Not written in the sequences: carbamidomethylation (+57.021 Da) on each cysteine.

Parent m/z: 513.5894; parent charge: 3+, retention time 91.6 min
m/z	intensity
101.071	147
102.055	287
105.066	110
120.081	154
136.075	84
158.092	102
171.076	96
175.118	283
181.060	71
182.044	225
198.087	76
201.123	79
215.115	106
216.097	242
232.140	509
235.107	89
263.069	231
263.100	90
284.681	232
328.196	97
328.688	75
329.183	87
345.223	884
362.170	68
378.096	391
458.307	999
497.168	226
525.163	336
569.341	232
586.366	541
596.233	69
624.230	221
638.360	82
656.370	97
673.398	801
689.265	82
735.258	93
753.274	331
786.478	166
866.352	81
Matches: {"DM[Oxidation]DFVELSQLIGR": "99%"}
Modifications: oxidation on M2 | Formula: C66H107N17O23S | Theoretical neutral mass: 1537.7446 Da | Mass error: +1.1 ppm | Explained intensity: 89% | Order not shown by the fragments: D1-M2
Fragment annotation: imm(Q) (101.07) | imm(E) (102.06) | imm(F) (120.08) | y(1)-NH3 (158.09) | y(1) (175.12) | SQ-H2O internal (198.09) | LS internal (201.12) | y(2)-NH3 (215.12) | SQ internal (216.10) | y(2) (232.14) | DF-CO internal (235.11) | b(2) (263.07) | DF internal (263.10) | y(3)-NH3 (328.20) | y(6)-NH3^2+ (328.69) | LSQ internal (329.18) | y(3) (345.22) | DFV internal (362.17) | b(3) (378.10) | y(4) (458.31) | a(4) (497.17) | b(4) (525.16) | y(5)-NH3 (569.34) | y(5) (586.37) | a(5) (596.23) | b(5) (624.23) | y(6)-NH3 (656.37) | y(6) (673.40) | b(6)-H2O (735.26) | b(6) (753.27) | y(7) (786.48) | b(7) (866.35)

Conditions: organism=Marchantia polymorpha. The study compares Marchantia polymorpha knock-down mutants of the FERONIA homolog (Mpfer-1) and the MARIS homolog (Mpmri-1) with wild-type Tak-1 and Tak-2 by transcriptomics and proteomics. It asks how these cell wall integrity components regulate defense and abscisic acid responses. Recorded for this sample: run type: fraction series; material: thallus with rhizoids; pooled conditions: Tak-1, Tak-2, Mpfer-1, Mpmri-1; extract: strong cation exchange fractionation; fraction: SCX fraction 6. Peptides were produced with trypsin as the protease. Instrument and fragmentation method: Q Exactive Plus, HCD.